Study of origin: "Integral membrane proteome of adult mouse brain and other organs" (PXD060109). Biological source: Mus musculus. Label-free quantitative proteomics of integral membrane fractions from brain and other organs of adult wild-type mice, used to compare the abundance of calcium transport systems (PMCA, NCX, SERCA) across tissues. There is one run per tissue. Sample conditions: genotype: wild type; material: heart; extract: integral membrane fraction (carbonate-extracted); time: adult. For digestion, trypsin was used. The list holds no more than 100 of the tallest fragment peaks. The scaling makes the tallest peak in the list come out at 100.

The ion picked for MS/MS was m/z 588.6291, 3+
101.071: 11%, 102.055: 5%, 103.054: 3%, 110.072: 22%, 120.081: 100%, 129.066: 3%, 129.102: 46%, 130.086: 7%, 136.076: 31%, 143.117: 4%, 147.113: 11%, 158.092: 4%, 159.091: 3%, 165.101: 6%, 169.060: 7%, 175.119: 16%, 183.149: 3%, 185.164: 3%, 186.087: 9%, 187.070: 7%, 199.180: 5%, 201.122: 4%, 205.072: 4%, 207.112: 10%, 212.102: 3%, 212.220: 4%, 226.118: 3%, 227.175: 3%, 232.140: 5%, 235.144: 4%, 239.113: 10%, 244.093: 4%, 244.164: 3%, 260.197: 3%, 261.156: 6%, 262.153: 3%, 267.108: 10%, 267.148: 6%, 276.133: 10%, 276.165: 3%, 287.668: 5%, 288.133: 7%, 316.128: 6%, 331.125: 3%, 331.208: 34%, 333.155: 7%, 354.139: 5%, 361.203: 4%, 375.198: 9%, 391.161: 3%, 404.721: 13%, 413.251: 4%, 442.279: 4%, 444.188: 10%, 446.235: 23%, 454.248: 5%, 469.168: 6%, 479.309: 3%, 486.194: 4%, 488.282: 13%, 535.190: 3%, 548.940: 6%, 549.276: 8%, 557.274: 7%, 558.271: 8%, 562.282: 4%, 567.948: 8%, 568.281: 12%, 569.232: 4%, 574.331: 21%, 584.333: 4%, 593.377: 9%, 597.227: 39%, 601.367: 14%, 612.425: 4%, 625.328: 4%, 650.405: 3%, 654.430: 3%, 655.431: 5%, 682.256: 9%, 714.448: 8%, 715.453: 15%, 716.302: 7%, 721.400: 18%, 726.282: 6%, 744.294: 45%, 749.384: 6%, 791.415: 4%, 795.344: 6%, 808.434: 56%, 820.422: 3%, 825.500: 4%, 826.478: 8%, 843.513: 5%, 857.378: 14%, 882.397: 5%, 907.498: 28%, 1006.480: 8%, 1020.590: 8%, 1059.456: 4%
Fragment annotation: 101.071 (immonium Q), 102.055 (a1), 110.072 (immonium H), 120.081 (immonium F), 158.092 (y1-NH3), 175.119 (y1), 232.140 (y2), 239.113 (a2), 244.093 (int(DQ)), 267.108 (b2), 276.133 (int(QF)), 287.668 (y5++), 331.125 (int(SDQ)), 331.208 (y3), 354.139 (b3), 361.203 (y6++), 391.161 (int(DQF)), 404.721 (y7++), 446.235 (y4), 454.248 (y8++), 469.168 (b4), 488.282 (int(QFLV)), 569.232 (a5), 574.331 (y5), 584.333 (y10++), 597.227 (b5), 716.302 (a6), 721.400 (y6), 726.282 (b6-H2O), 744.294 (b6), 749.384 (y13++), 808.434 (y7), 857.378 (b7), 907.498 (y8), 1020.590 (y9)
Sequences that fit: {"[Formyl]-THSDQFLVSFKDVGR": "85%", "another sequence or form": "15%"}
PTMs: formylation on the N-terminus; Molecular formula: C78H118N22O25; Calculated mass: 1762.8638 Da; Precursor mass error: +0.9 ppm; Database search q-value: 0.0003; Organism: Mus musculus; Neutral mass: 1762.865 Da